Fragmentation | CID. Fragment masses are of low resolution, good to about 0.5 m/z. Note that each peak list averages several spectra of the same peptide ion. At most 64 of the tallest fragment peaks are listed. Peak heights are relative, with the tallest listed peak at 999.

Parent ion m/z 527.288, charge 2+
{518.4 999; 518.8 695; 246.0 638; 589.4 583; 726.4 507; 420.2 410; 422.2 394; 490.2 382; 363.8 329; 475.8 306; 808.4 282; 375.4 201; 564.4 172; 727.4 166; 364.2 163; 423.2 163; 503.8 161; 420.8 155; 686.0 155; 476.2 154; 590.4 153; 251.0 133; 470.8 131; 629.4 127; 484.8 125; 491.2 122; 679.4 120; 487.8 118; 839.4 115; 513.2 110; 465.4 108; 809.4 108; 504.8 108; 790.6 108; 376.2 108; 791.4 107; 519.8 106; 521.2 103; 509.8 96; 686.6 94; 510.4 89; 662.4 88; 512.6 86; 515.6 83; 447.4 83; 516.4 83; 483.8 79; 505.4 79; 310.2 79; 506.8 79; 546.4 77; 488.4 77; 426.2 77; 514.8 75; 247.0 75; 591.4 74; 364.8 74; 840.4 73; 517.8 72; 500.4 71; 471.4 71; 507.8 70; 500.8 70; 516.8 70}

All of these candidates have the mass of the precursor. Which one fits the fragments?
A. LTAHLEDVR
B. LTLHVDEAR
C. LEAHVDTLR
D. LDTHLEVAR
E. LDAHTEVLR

Option: B; peptide: LTLHVDEAR. Matched b and y ion counts: 5 for A, 13 for B, 2 for C, 3 for D and 2 for E.

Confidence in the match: firm, 99%
Peak assignments: y2 or y4 2+ (246.0), b3-H2O (310.2), y6 2+ (363.8), y3 (375.4), y7 2+ (420.2), b4-H2O (447.4), b4 (465.4), y8 2+ (470.8), y4 (490.2), y4 isotope (491.2), p-H2O 2+ (518.4), b5-H2O (546.4), b5 (564.4), y5 (589.4), y5 isotope (590.4), b6 (679.4), y6 (726.4), y6 isotope (727.4), b7 (808.4), b7 isotope (809.4), y7 (839.4), y7 isotope (840.4)